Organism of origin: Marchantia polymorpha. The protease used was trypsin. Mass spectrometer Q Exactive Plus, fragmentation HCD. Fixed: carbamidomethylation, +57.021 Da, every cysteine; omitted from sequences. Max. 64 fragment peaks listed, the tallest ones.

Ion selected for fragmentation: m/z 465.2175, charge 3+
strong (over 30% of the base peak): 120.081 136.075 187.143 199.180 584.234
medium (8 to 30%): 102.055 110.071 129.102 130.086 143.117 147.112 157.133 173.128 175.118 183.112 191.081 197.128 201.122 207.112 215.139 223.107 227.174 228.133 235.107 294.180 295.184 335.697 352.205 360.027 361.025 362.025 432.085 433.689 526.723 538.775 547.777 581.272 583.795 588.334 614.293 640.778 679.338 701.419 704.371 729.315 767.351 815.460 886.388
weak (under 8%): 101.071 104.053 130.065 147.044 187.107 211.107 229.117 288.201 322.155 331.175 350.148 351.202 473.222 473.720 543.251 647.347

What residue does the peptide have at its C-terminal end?
Arginine, written R.

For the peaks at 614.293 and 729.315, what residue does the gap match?
The difference is 115.022, which corresponds to aspartate (D), residue mass 115.027.

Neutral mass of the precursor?
From (m/z − 1.00728) × 3 we get 1392.631 Da.

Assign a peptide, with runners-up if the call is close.
LLDADHDYFER
Probability: 99%

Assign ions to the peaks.
175.12 y1, 614.29 y4, 729.32 y5, 433.69 y6++, 526.72 y8++, 584.23 y9++, 640.78 y10++, 227.17 b2, 199.18 a2, 102.06 imm E, 110.07 imm H, 120.08 imm F, 136.08 imm Y

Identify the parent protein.
PLAT domain-containing protein (AXG93_163s1410, A0A176VC70), residues 70 to 80.

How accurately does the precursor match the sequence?
The calculated m/z comes out at 465.2176, for an error of -0.2 ppm.

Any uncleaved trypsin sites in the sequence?
None present.